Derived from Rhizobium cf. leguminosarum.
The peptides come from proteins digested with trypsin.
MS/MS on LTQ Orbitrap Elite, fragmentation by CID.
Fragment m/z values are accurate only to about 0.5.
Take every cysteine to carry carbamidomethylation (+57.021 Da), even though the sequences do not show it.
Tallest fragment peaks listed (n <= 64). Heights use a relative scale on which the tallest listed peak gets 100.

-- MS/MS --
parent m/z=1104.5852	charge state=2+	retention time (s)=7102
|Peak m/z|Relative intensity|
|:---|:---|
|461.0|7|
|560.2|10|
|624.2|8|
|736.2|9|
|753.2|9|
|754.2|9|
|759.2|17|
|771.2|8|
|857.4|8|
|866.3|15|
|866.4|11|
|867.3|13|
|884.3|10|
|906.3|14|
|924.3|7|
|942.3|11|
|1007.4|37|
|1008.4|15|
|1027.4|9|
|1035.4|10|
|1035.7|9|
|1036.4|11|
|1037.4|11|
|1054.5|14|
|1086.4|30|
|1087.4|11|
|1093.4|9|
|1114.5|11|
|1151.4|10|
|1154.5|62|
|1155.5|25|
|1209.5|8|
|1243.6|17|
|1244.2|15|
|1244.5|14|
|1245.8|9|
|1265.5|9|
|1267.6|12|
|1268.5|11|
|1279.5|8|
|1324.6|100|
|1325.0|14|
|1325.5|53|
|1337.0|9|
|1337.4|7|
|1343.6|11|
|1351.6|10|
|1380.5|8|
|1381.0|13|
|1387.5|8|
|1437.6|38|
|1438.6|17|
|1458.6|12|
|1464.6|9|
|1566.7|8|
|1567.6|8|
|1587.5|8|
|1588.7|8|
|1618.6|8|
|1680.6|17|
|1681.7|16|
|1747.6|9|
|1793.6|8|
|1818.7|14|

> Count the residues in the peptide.
20 residues in total.

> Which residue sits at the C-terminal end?
K = lysine.

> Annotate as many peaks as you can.
y4 461.0, y5 560.2, y7 759.2, y8 906.3, y9 1007.4, y10 1154.5, y11 1267.6, y12 1324.6, y13 1437.6, y14 1566.7, y15 1680.6, b7 771.2, b8 884.3, b10 1054.5, b17 1818.7, b6-H2O 624.2, b7-H2O 753.2, b7-NH3 754.2, b8-H2O 866.3, b9-NH3 924.3, b10-H2O 1036.4, y9 isotope 1008.4, y10 isotope 1155.5, y11 isotope 1268.5, y13 isotope 1438.6, y14 isotope 1567.6, y15 isotope 1681.7

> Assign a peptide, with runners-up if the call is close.
1. IEATLNEIGIFTFAQVAGWK (confidence 99%)